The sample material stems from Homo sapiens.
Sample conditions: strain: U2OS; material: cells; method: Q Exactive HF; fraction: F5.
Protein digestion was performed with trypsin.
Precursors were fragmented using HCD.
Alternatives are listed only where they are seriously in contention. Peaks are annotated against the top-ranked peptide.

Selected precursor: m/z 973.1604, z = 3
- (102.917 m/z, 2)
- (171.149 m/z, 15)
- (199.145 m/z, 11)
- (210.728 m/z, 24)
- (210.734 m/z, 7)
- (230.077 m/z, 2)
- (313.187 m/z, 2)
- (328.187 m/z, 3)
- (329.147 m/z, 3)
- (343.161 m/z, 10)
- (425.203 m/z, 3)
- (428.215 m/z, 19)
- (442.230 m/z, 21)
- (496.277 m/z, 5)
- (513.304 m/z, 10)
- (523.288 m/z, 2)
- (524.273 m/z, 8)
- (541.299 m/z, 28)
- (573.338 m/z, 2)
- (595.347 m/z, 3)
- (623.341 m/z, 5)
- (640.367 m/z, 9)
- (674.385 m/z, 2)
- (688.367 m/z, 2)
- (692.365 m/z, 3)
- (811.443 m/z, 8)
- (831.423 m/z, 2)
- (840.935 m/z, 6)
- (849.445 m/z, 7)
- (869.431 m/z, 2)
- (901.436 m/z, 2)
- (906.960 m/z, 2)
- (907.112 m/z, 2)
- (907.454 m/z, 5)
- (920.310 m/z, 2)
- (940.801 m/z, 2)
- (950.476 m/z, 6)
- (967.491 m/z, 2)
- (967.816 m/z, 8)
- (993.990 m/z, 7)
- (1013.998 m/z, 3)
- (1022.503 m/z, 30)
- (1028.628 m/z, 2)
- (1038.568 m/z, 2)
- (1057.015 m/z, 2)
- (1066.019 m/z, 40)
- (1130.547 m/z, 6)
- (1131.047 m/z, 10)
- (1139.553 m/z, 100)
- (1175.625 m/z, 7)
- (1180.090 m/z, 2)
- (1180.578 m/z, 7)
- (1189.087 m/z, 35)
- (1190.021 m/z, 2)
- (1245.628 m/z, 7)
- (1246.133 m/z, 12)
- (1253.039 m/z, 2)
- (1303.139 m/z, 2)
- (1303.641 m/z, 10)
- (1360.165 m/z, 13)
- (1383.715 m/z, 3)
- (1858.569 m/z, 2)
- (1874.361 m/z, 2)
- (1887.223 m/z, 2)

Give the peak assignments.
573.338: y5
674.385: y6
811.443: y7
1038.568: y9
1175.625: y10
1383.715: y12
692.365: y12 2+
849.445: y15 2+
906.960: y16 2+
950.476: y17 2+
993.990: y18 2+
1022.503: y19 2+
1066.019: y20 2+
1139.553: y21 2+
1189.087: y22 2+
1245.628: y23 2+
1303.139: y24 2+
1360.165: y25 2+
907.112: y25 3+
199.145: b2
313.187: b3
428.215: b4
541.299: b5
640.367: b6
840.935: y15-NH3 2+
1013.998: y19-NH3 2+
1057.015: y20-H2O 2+
1130.547: y21-H2O 2+
1131.047: y21-NH3 2+
1180.090: y22-H2O 2+
1180.578: y22-NH3 2+
523.288: b5-H2O
524.273: b5-NH3
623.341: b6-NH3
171.149: a2
513.304: a5
967.491: parent-NH3 3+
230.077: int(ND)
328.187: int(DLV)
329.147: int(VND)
343.161: int(NDL)
442.230: int(VNDL)
907.454: y25 3+ M+1
1246.133: y23 2+ M+1

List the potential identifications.
VVNDLVFSGSSDQSVHAHNIHTGELVR
Probability: 99%
Close rivals: -